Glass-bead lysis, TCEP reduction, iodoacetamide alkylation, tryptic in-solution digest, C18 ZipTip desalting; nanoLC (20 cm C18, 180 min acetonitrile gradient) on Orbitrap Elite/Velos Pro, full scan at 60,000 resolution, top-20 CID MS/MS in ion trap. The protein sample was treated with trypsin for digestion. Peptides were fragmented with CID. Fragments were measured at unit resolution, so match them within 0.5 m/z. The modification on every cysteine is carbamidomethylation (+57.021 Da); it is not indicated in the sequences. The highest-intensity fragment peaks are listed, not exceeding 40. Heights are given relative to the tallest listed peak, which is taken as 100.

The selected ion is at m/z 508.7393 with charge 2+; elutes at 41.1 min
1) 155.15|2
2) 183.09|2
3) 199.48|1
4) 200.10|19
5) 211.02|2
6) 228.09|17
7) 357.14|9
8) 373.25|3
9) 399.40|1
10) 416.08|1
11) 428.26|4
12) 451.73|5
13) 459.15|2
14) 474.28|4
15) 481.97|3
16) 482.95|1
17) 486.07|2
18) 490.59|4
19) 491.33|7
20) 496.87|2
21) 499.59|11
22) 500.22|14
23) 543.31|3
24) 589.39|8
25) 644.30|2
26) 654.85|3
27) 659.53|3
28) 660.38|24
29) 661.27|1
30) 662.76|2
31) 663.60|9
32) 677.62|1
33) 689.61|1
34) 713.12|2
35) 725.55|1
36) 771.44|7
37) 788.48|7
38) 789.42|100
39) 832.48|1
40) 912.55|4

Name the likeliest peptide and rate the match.
1) NIEADTGMR[+10.0083], 0.99

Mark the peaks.
373.25 y(3), 474.28 y(4), 589.39 y(5), 660.38 y(6), 789.42 y(7), 451.73 y(8)^2+, 228.09 b(2), 357.14 b(3), 428.26 b(4), 543.31 b(5), 644.30 b(6), 771.44 y(7)-18, 200.10 a(2), 499.59 prec-18^2+, 661.27 y(6) 13C

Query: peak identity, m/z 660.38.
That peak, m/z 660.38, is y(6): the last 6 residues (ADTGMR), charge 1+.

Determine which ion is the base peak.
The signal at m/z 789.42 is annotated y(7): the last 7 residues (EADTGMR), charge 1+.